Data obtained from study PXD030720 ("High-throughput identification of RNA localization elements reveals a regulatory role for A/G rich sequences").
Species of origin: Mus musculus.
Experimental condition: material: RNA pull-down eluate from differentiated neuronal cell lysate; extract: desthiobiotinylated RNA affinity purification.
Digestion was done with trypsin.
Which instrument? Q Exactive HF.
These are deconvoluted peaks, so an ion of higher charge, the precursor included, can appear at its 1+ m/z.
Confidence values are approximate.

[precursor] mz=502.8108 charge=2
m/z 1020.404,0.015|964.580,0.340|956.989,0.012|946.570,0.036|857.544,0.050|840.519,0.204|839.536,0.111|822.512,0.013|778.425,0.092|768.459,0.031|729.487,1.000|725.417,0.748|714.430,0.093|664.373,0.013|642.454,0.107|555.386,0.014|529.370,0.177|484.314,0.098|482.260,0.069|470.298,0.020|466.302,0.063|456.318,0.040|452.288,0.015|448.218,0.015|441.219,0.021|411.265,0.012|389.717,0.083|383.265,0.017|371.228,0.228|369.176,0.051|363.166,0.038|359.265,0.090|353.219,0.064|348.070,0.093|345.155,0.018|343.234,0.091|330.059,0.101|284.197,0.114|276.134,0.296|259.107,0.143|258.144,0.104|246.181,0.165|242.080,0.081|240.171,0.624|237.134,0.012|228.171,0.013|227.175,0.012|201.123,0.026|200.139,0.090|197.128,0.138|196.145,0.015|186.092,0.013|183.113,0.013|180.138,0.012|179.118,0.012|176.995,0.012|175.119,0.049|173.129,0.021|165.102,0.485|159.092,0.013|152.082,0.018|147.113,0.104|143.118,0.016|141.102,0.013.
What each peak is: 147.113 (y1+ +K), 246.181 (y2+ +V), 359.265 (y3+ +I), 529.370 (y5+ +GL), 642.454 (y6+ +L), 729.487 (y7+ +S), 857.544 (y8+ +Q), 276.134 (b2+ +FQ), 363.166 (b3+ +S), 228.171 (y2-H2O+), 839.536 (y8-H2O+), 840.519 (y8-NH3+), 259.107 (b2-NH3+), 345.155 (b3-H2O+), 258.144 (internal-SLG), 284.197 (internal-LGL), 371.228 (internal-SLGL), 383.265 (internal-GLIV)
Best hit: FQSLGLIVK
ID confidence: 0.99
Chemical formula: C48H81N11O12
Theoretical neutral mass: 1003.6066 Da
Precursor mass error: +0.4 ppm
Backbone bonds with an ion: 7 of 8
Protein's organism: Mus musculus
Order not fixed by the main ion series: G5-L6